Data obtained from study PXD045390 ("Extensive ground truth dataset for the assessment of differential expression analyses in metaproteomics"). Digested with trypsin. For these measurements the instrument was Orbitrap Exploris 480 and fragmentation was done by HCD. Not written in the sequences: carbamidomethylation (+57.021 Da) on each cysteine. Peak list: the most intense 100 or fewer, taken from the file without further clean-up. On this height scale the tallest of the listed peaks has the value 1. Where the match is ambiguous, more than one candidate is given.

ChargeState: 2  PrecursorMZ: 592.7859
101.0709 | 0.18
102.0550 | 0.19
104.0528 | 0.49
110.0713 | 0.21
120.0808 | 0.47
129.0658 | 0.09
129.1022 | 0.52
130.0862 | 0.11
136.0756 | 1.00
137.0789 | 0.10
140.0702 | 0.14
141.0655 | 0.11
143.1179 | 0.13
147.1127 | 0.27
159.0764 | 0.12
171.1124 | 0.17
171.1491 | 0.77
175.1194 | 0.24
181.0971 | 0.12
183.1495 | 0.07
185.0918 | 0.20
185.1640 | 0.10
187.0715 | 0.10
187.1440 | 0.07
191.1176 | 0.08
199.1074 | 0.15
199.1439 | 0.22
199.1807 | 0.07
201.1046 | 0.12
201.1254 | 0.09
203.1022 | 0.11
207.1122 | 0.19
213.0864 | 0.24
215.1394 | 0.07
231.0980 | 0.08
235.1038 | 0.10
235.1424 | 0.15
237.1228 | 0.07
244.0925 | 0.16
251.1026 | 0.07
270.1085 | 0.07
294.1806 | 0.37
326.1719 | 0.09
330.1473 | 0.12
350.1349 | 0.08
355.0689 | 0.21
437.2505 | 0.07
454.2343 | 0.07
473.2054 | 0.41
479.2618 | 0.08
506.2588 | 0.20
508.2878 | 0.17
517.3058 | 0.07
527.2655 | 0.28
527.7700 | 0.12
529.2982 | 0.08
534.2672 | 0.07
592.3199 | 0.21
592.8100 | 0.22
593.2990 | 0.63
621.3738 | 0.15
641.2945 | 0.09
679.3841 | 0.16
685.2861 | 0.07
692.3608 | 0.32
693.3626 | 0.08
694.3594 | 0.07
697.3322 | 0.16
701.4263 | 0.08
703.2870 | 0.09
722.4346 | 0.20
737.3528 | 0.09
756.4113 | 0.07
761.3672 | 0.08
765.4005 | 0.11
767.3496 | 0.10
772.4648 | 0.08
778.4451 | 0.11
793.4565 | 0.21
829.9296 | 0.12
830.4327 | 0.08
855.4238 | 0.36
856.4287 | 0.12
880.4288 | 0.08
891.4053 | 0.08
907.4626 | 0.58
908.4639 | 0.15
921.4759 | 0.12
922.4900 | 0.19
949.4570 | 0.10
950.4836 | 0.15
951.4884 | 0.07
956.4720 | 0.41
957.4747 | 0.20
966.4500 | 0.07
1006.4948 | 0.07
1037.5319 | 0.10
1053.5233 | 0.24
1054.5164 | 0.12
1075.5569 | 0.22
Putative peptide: MPTYVSPDFK (prob. 99%)
PTMs: none
Formula: C55H81N11O16S
Monoisotopic mass: 1183.5583 Da
Bond coverage: 7 of 9
Protein: DUF1254 domain-containing protein (RL1151, Q1MK60)
Location: 109-118
Taxon: Rhizobium johnstonii
Fragment annotation: 147.1127 (y1) | 294.1806 (y2) | 506.2588 (y4) | 692.3608 (y6) | 855.4238 (y7) | 956.4720 (y8) | 1053.5233 (y9) | 527.2655 (y9^2) | 330.1473 (b3) | 129.1022 (y1-18) | 130.0862 (y1-17) | 201.1046 (a2) | 104.0528 (imm(M)) | 120.0808 (imm(F)) | 136.0756 (imm(Y)) | 137.0789 (imm(Y) 13C) | 527.7700 (y9^2 13C) | 693.3626 (y6 13C) | 856.4287 (y7 13C) | 957.4747 (y8 13C)
Probably co-isolated: ETPDLM(ox)PAPIYYSHK [z=3] - 231.0980 (b2) | 534.2672 (y4) | 697.3322 (y5) | 907.4626 (y7) | 1075.5569 (y9)